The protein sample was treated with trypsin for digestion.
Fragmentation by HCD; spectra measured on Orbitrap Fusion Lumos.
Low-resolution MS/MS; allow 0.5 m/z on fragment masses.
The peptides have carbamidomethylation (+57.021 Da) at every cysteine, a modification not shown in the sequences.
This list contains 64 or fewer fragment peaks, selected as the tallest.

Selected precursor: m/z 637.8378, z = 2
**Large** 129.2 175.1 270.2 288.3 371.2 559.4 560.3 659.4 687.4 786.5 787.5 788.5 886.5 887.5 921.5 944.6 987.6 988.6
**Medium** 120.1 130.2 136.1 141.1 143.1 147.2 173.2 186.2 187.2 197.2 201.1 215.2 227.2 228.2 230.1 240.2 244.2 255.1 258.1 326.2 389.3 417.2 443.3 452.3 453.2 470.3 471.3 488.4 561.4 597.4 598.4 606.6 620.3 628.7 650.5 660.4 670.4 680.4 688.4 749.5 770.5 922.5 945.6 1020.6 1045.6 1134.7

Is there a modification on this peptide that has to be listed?
No, none to report.

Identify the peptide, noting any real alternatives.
{"SSLTVQVNAAER": "99%"}

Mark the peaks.
787.5 -> y7, 987.6 -> y9, 886.5 -> y8, 560.3 -> y5, 659.4 -> y6, 288.3 -> b3, 175.1 -> b2 or y1, 788.5 -> y7+i, 371.2 -> b4-H2O, 887.5 -> y8+i, 988.6 -> y9+i, 270.2 -> b3-H2O, 389.3 -> b4, 660.4 -> y6+i, 147.2 -> a2, 770.5 -> y7-NH3, 488.4 -> b5, 470.3 -> b5-H2O, 561.4 -> y5+i

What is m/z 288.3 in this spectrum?
mz=288.3; ion=b3; description=the first 3 residues (SSL), charge 1+

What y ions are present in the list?
y5, y6, y7, y8 and y9.

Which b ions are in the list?
b3, b4 and b5.

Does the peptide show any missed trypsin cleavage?
None were missed.